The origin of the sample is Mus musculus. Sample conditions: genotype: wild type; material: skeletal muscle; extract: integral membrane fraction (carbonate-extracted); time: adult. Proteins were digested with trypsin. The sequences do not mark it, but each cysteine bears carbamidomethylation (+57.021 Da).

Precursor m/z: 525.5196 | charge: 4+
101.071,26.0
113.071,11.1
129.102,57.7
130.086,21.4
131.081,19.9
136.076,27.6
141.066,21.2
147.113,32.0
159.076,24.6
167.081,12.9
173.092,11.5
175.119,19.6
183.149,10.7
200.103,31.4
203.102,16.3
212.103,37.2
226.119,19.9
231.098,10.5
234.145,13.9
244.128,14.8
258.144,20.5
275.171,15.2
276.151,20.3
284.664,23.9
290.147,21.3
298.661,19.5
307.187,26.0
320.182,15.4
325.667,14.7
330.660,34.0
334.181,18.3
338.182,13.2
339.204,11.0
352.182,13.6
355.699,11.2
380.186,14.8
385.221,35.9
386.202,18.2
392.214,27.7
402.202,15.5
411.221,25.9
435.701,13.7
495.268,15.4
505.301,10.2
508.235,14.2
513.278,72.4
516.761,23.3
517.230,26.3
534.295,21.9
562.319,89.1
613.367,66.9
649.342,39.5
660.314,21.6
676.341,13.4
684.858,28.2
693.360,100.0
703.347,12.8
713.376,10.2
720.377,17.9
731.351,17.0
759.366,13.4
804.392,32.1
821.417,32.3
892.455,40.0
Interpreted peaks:
- y1+, 147.11
- y2+, 275.17
- y5+, 613.37
- y5++, 307.19
- y9++, 534.30
- y11++, 649.34
- y12++, 684.86
- y13++, 720.38
- b3+, 385.22
- b4+, 513.28
- b5+, 660.31
- b5++, 330.66
- b6+, 731.35
- y1-H2O+, 129.10
- y1-NH3+, 130.09
- y2-NH3+, 258.14
- y3-NH3+, 386.20
- y12-NH3++, 676.34
- b4-H2O+, 495.27
- AAT-H2O internal, 226.12
- AAT internal, 244.13
- PLQ internal, 339.20
- Imm-Q, 101.07
Assignment: IRDQM[Oxidation]AATEQD[Dehydrated]KTPLQQK
Probability: 60%
Runners-up: IRDQM[Oxidation]AATEQDKT[Dehydrated]PLQQK (confidence 25%)
Localization is not certain.
Precursor neutral mass: 2098.049 Da